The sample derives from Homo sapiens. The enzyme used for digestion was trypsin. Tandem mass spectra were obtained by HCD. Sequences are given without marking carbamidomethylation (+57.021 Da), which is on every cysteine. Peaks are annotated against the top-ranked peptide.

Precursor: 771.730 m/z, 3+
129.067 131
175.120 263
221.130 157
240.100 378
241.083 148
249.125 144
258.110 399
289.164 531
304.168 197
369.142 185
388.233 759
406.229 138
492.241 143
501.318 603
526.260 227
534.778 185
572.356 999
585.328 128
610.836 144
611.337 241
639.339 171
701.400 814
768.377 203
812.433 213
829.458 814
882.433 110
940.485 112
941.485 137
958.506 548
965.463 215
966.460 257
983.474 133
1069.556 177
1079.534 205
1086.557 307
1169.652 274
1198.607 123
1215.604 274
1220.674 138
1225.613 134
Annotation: [(175.12, "y1"), (240.10, "internal-EQ-H2O"), (258.11, "internal-EQ"), (289.16, "y2"), (388.23, "y3"), (406.23, "y7-H2O++"), (501.32, "y4"), (534.78, "y9-H2O++"), (572.36, "y5"), (701.40, "y6"), (812.43, "y7-NH3"), (829.46, "y7"), (940.49, "y8-H2O"), (958.51, "y8"), (1086.56, "y9"), (1215.60, "y10")]
Putative IDs: {"[Acetyl]-EKIDLENTLEQEQEALVNR": 0.90, "EK[Acetyl]IDLENTLEQEQEALVNR": 0.05}
Molecular formula: C97H161N27O38
Source protein: Coiled-coil domain-containing protein 6 (CCDC6, Q16204)
Residues: 198-216
Observed mass: 2312.168 Da
Order taken from the database: E1-L9